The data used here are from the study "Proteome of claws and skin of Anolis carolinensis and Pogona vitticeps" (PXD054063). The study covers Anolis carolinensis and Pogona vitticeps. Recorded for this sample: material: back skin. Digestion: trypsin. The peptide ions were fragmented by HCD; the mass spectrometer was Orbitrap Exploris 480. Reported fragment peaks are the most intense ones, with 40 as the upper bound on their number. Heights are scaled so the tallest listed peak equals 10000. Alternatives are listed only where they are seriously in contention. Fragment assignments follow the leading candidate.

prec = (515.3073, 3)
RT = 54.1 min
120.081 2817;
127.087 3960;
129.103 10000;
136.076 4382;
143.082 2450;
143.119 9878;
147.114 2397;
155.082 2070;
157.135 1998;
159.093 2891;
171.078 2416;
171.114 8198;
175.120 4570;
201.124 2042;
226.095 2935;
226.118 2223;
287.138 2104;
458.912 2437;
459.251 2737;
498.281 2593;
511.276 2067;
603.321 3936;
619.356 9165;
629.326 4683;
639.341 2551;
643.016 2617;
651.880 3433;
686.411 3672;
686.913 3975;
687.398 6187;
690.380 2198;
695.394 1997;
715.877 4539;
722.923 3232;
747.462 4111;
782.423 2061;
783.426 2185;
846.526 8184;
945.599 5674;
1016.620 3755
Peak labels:
143.119  a2
619.356  y5
171.114  b2
846.526  y7
687.398  y14²⁺
945.599  y8
175.120  y1
747.462  y6
1016.620  y9
651.880  y13²⁺
722.923  y15²⁺
120.081  imm. F
143.082  internal AA
287.138  internal AGGT
Potential peptides:
1) VAAGGTAAVVKPIFSR - 99%
Molecular formula: C70H118N20O19
Precursor mass error: +7.7 ppm
Intensity explained: 47%
Backbone bonds with an ion: 9 of 15
From protein: NADH dehydrogenase [ubiquinone] 1 alpha subcomplex subunit 6 (NDUFA6, A0A6J0T871)
Organism: Pogona vitticeps
Observed mass: 1542.900 Da
Residues whose order the peaks leave open: G4-A7, P12-S15